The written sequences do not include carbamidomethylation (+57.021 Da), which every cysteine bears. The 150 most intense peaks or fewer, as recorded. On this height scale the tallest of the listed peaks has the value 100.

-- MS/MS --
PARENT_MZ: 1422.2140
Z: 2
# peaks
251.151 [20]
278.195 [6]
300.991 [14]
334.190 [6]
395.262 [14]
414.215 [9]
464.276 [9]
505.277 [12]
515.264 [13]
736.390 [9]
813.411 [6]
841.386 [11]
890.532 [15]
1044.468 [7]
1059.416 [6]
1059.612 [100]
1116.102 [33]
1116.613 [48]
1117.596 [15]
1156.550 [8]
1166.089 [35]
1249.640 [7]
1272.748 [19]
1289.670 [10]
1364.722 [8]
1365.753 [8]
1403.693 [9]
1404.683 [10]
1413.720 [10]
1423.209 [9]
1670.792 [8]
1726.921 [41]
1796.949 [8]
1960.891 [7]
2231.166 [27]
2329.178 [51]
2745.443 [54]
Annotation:
* 464.276 = y3
* 736.390 = y6
* 1059.612 = y9
* 1403.693 = y12
* 1726.921 = y15
* 2329.178 = y20
* 251.151 = b2
* 414.215 = b3
* 515.264 = b4
* 2231.166 = y20-H3PO4
* 1116.102 = y20-H3PO4^2
* 1413.720 = prec-NH3^2
* 1116.613 = y20-H3PO4^2 13C
Possible identities: {"LHYTPPLQS(ph)PIIDNDPLLGQSPWR(+6)": 0.90}
Calculated monoisotopic mass: 2842.4151 Da | Share of listed intensity explained: 56% | Bonds covered: 8 of 23 | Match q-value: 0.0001 | Organism: Homo sapiens | Residues whose order the peaks leave open: L1-H2, P5-S9, P10-I12, D13-D15, P16-L18, G19-S21, P22-R24

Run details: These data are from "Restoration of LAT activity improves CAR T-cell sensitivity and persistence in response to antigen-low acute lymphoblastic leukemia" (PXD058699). Species: Homo sapiens. Digestion of the proteins employed trypsin. These spectra were measured on Q Exactive HF-X. Where isotope peaks gave a fragment's charge, it was converted to its singly charged m/z.